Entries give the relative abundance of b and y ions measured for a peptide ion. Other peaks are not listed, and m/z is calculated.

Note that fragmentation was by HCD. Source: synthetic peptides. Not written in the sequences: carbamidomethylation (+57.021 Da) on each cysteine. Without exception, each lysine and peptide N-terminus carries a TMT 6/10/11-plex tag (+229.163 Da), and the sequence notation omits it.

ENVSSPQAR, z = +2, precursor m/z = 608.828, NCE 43
175.119: 100 = y1
359.213: 39 = b1
471.267: 25 = y4
473.256: 52 = b2
558.299: 12 = y5
572.324: 31 = b3
645.331: 26 = y6
659.356: 43 = b4
744.400: 15 = y7
746.388: 59 = b5
858.443: 30 = y8

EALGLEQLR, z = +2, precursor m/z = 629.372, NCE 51
175.119: 74 = y1
273.156: 2 = y4^2+
288.203: 11 = y2
358.208: 6 = y6^2+
359.213: 82 = b1
416.262: 11 = y3
430.250: 78 = b2
543.334: 44 = b3
545.304: 2 = y4
600.355: 100 = b4
658.388: 1 = y5
713.440: 14 = b5
715.410: 4 = y6
828.494: 2 = y7
842.482: 3 = b6
899.531: 3 = y8

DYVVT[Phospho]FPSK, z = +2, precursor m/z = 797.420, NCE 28
345.197: 36 = b1
376.276: 21 = y1
463.308: 6 = y2
508.260: 34 = b2
560.361: 100 = y3
607.329: 63 = b3
706.397: 45 = b4
707.429: 100 = y4
1249.643: 7 = y8

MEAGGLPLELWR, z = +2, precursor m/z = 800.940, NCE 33
175.119: 48 = y1
361.211: 42 = b1
474.282: 35 = y3
490.253: 45 = b2
561.290: 23 = b3
603.325: 6 = y4
618.312: 8 = b4
620.838: 3 = y11^2+
675.333: 32 = b5
788.417: 100 = b6
813.462: 34 = y6
926.546: 3 = y7
983.567: 6 = y8
998.554: 13 = b8
1040.589: 24 = y9
1111.626: 39 = y10
1127.597: 35 = b9
1240.668: 50 = y11
1426.760: 9 = b11

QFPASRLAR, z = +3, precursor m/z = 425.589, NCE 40
120.081: 65 = Imm-F
175.119: 45 = y1
246.156: 10 = y2
258.174: 2 = y4^2+
301.690: 2 = y5^2+
337.209: 2 = y6^2+
358.229: 100 = b1
359.240: 27 = y3
385.735: 19 = y7^2+
458.764: 7 = b6^2+
459.269: 16 = y8^2+
505.297: 70 = b2
550.824: 3 = b8^2+
602.373: 2 = y5
673.387: 7 = b4
760.419: 3 = b5
770.463: 9 = y7
916.520: 1 = b6
917.532: 4 = y8

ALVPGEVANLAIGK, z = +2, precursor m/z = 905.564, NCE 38
301.207: 45 = b1
376.276: 26 = y1
414.291: 100 = b2
433.297: 34 = y2
513.360: 84 = b3
546.381: 17 = y3
617.418: 19 = y4
649.388: 3 = y11^2+
730.502: 8 = y5
796.477: 9 = b6
844.545: 8 = y6
895.545: 3 = b7
915.582: 10 = y7
966.582: 3 = b8
1014.651: 3 = y8
1080.625: 4 = b9
1193.709: 2 = b10
1200.715: 3 = y10
1264.746: 3 = b11
1297.768: 29 = y11

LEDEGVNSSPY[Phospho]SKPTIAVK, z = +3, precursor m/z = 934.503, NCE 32
343.254: 17 = b1
376.276: 53 = y1
472.297: 15 = b2
475.344: 15 = y2
546.381: 28 = y3
587.324: 56 = b3
607.915: 7 = y7^2+
651.431: 12 = y8^2+
659.465: 9 = y4
716.366: 19 = b4
773.388: 12 = b5
821.473: 84 = y10^2+
857.566: 90 = y6
864.989: 26 = y11^2+
872.456: 25 = b6
908.505: 100 = y12^2+
965.526: 10 = y13^2+
972.971: 69 = b13^2+
986.499: 18 = b7
1043.571: 16 = y15^2+
1072.022: 7 = b15^2+
1073.531: 12 = b8
1108.092: 20 = y16^2+
1128.564: 8 = b16^2+
1160.563: 20 = b9
1164.082: 12 = b17^2+
1165.606: 10 = y17^2+
1213.616: 10 = b18^2+

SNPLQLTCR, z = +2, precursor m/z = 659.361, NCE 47
175.119: 42 = y1
317.202: 32 = b1
335.150: 10 = y2
431.245: 100 = b2
436.197: 6 = y3
528.298: 14 = b3
549.281: 6 = y4
641.382: 20 = b4
677.340: 4 = y5
769.441: 13 = b5
790.424: 2 = y6
882.525: 1 = b6
887.477: 8 = y7
1001.520: 2 = y8

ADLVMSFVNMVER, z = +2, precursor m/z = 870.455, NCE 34
175.119: 81 = y1
301.207: 38 = b1
416.234: 100 = b2
529.318: 55 = b3
628.387: 57 = b4
759.427: 27 = b5
846.459: 30 = b6
981.482: 29 = y8
993.528: 18 = b7
1112.523: 38 = y9
1211.591: 29 = y10
1324.675: 36 = y11
1439.702: 23 = y12

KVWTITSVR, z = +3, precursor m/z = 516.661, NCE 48
175.119: 100 = y1
274.187: 12 = y2
294.218: 40 = b1^2+
343.752: 34 = b2^2+
361.219: 9 = y3
436.792: 52 = b3^2+
462.267: 15 = y4
487.315: 69 = b4^2+
543.857: 19 = b5^2+
575.351: 10 = y5
587.428: 11 = b1
594.381: 6 = b6^2+
637.897: 2 = b7^2+
676.399: 17 = y6
686.497: 5 = b2
862.478: 11 = y7
872.576: 3 = b3
961.547: 9 = y8
973.624: 2 = b4

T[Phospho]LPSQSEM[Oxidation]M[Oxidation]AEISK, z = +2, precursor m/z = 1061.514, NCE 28
376.276: 29 = y1
411.184: 100 = b1
463.308: 49 = y2
524.268: 65 = b2
576.392: 31 = y3
705.434: 14 = y4
708.353: 5 = b4
776.472: 16 = y5
799.884: 18 = y12^2+
836.412: 11 = b5
856.426: 4 = y13^2+
923.507: 8 = y6
1070.542: 6 = y7
1199.585: 7 = y8
1286.617: 9 = y9
1546.637: 3 = b11
1598.760: 41 = y12
1711.844: 15 = y13

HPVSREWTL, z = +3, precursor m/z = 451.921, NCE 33
132.102: 21 = y1
184.118: 13 = b1^2+
232.645: 2 = b2^2+
233.150: 11 = y2
282.179: 2 = b3^2+
367.229: 100 = b1
403.745: 6 = b5^2+
464.282: 1 = b2
468.267: 22 = b6^2+
494.267: 6 = y8^2+
561.306: 20 = b7^2+
563.350: 2 = b3
611.830: 14 = b8^2+
704.373: 2 = y5
791.405: 28 = y6
890.473: 8 = y7
987.526: 4 = y8

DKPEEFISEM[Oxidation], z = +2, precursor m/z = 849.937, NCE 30
166.053: 36 = y1
295.096: 7 = y2
345.197: 28 = b1
382.128: 13 = y3
495.212: 3 = y4
529.300: 51 = b5^2+
602.834: 100 = b6^2+
659.376: 77 = b7^2+
702.455: 10 = b2
702.892: 40 = b8^2+
767.414: 41 = b9^2+
928.550: 3 = b4
997.418: 1 = y8
1057.593: 7 = b5
1204.661: 12 = b6
1317.745: 8 = b7
1354.676: 2 = y9
1404.777: 3 = b8
1533.820: 1 = b9